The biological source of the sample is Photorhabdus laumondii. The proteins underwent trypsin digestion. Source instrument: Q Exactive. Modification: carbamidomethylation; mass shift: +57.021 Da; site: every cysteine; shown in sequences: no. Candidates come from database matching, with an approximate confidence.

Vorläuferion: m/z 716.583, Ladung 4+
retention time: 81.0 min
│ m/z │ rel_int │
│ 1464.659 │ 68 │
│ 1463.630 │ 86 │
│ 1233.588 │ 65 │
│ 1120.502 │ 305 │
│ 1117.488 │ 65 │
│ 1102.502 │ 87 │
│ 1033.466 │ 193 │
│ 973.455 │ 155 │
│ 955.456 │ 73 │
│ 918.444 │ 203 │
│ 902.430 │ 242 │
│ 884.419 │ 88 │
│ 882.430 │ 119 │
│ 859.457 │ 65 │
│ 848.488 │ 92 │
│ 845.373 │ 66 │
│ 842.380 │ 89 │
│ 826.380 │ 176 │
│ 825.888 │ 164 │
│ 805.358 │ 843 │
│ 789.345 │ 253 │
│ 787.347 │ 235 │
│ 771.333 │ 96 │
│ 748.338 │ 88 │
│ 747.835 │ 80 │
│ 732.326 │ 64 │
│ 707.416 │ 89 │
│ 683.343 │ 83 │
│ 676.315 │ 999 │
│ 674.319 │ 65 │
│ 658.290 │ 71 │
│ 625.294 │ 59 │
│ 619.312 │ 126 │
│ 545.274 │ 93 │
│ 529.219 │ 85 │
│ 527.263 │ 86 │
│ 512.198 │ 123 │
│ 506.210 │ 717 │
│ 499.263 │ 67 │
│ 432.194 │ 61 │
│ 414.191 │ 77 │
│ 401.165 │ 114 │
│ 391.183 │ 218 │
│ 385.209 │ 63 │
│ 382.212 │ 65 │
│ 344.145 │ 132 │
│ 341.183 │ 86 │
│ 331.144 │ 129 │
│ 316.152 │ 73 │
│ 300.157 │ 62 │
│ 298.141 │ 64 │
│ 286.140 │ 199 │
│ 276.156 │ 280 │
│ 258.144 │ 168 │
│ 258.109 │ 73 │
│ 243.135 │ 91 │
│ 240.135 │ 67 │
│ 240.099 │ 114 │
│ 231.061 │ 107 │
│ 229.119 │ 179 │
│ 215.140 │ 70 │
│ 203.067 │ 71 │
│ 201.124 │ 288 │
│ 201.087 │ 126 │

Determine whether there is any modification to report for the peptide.
Yes, the peptide has deamidation on N23.

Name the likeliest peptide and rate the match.
#1 GICTLEDLAEQGIDDLSDIEGLN(+0.98)DEK (confidence 99%)

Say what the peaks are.
201.09 is internal-AE | 201.12 is internal-LS | 203.07 is internal-SD | 215.14 is internal-TL | 229.12 is internal-DL | 231.06 is internal-DD | 240.10 is internal-EQ-18 | 243.14 is internal-LE | 258.11 is internal-EQ | 258.14 is y2-18 | 276.16 is y2 | 286.14 is internal-GID | 298.14 is internal-DLS-18 | 300.16 is internal-DLA | 316.15 is internal-DLS | 331.14 is b3 | 344.15 is internal-IDD | 391.18 is y3 | 401.17 is internal-GIDD | 432.19 is b4 | 506.21 is y4 | 527.26 is b5-18 | 545.27 is b5 | 674.32 is b6 | 676.32 is y6 | 732.33 is y13^2+ | 771.33 is b7-18 | 787.35 is y7-18 | 789.35 is b7 | 805.36 is y7 | 884.42 is b8-18 | 902.43 is b8 | 918.44 is y8 | 955.46 is b9-18 | 1033.47 is y9 | 1102.50 is b10 | 1120.50 is y10 | 1233.59 is y11 | 1463.63 is y13

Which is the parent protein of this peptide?
Transcription termination/antitermination protein NusA (nusA, A0A6L9JKR9), residues 459 to 484.

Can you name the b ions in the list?
b3, b4, b5, b6, b7, b8 and b10.

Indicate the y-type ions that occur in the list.
y2, y3, y4, y6, y7, y8, y9, y10, y11 and y13.